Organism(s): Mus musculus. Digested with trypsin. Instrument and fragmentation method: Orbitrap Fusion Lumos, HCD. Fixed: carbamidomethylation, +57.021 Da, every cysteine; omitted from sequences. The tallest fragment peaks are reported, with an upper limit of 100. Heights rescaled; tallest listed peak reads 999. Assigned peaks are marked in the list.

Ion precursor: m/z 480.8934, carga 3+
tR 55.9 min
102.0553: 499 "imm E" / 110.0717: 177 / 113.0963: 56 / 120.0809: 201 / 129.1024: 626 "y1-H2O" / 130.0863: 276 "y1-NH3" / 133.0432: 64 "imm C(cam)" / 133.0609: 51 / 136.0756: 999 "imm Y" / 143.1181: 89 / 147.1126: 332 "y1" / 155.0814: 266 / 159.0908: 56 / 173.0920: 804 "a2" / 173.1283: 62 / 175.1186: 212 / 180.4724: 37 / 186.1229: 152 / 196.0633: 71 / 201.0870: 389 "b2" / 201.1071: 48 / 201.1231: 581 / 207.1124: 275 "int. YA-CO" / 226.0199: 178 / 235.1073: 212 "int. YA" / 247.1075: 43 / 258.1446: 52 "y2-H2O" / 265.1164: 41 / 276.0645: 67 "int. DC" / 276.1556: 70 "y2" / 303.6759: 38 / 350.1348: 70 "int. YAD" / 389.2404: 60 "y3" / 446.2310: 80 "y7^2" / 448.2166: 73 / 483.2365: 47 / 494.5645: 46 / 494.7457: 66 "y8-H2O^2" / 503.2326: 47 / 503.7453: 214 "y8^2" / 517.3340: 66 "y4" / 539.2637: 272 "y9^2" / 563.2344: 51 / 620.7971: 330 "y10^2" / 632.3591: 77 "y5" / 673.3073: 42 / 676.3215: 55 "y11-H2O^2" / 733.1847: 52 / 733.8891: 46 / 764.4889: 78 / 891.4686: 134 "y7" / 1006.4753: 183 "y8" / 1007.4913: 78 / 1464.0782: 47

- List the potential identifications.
  AEYADCVDKLEK, 0.99

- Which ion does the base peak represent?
  That's imm Y at m/z 136.0756, in other words the immonium ion of tyrosine.